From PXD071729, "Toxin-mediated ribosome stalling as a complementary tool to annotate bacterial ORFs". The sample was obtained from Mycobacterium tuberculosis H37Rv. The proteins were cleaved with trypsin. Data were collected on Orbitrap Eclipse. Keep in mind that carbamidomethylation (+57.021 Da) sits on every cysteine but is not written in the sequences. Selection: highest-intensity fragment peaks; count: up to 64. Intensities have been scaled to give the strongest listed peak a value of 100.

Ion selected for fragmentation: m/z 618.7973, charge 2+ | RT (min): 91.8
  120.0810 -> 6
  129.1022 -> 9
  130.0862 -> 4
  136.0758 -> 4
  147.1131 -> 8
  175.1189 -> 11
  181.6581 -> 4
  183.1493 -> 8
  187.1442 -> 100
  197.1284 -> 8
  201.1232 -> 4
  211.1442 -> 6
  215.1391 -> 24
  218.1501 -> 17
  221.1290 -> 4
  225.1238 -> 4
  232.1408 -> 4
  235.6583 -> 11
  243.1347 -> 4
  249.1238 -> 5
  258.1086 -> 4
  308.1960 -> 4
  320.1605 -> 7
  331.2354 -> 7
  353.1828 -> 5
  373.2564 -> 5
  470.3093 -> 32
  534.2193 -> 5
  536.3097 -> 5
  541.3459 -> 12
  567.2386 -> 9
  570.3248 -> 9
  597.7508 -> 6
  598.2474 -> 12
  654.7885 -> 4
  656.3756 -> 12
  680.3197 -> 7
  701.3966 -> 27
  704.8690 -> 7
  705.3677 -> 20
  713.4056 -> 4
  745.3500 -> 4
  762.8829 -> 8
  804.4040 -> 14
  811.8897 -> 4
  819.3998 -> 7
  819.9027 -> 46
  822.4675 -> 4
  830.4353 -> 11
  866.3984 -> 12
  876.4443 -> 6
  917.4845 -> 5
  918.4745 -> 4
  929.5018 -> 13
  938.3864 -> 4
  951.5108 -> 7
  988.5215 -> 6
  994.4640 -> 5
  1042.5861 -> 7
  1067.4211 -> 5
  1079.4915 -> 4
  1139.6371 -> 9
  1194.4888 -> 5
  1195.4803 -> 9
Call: ELQWLCTMR
Reliability: fairly high
PTMs: only the fixed ones
Share of listed intensity explained: 13%
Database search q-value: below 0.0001
Protein match: Nucleoid-associated protein EspR (espR, P9WJB7)
Residues: 87-95
Order not shown by the fragments: E1-L2, C6-M8
Peak assignments: 175.1189 is y1, 215.1391 is a2, 225.1238 is b2-H2O, 243.1347 is b2, 353.1828 is b3-H2O, 567.2386 is y4, 680.3197 is y5, 866.3984 is y6, 994.4640 is y7